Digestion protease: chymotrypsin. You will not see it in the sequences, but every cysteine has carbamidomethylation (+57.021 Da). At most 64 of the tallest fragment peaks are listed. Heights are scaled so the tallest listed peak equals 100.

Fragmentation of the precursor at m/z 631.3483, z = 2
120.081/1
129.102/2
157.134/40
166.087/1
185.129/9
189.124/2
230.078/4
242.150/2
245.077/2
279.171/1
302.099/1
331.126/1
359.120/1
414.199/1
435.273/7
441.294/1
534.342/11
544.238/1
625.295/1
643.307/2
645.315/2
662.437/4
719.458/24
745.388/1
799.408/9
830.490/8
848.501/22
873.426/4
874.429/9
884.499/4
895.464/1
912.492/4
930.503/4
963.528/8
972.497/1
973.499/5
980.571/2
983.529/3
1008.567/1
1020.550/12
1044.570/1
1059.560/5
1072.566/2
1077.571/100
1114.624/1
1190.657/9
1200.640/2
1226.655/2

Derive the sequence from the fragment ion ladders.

The 2+ precursor at m/z 631.3483 corresponds to a neutral mass of 1260.682 Da.

y ions in order from the C-terminus, measured from water plus a proton (19.018):
y1 166.087: +147.069 = F
y2 279.171: +113.084 = L/I
y3 435.273: +156.102 = R
y4 534.342: +99.069 = V
y5 662.437: +128.095 = K
y6 719.458: +57.021 = G
y7 848.501: +129.043 = E
y8 963.528: +115.027 = D
y9 1020.550: +57.022 = G
y10 1077.571: +57.021 = G
y11 1190.657: +113.086 = L/I
MH+ minus the last y ion: 71.03 = A

The b ions, taken from the N-terminus, build up from a proton (1.007):
b2 185.129: +184.122 = a gap that may be A + L/I (this step gives no order)
b3 242.150: +57.021 = G
b5 414.199: +172.049 = a gap that may be D + G (this step gives no order)
b(n) 983.529: +569.330 = an unresolved gap
MH+ less water exceeds the last b ion by 260.15, corresponding to a gap that may be F + L/I (this step gives no order)

The peptide assignment is AIGGDEGKVRIF, for which the calculated mass is 1260.683 Da. Note that the steps do not separate L from I.

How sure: 0.99
Peak identities: 120.081 = Imm-F; 157.134 = a2; 166.087 = y1; 185.129 = b2; 230.078 = int GGD; 242.150 = b3; 245.077 = int DE; 279.171 = y2; 302.099 = int GDE; 359.120 = int GGDE; 414.199 = b5; 435.273 = y3; 441.294 = int GKVR; 534.342 = y4; 662.437 = y5; 719.458 = y6; 830.490 = y7-H2O; 848.501 = y7; 963.528 = y8; 983.529 = b10; 1020.550 = y9; 1059.560 = y10-H2O; 1077.571 = y10; 1190.657 = y11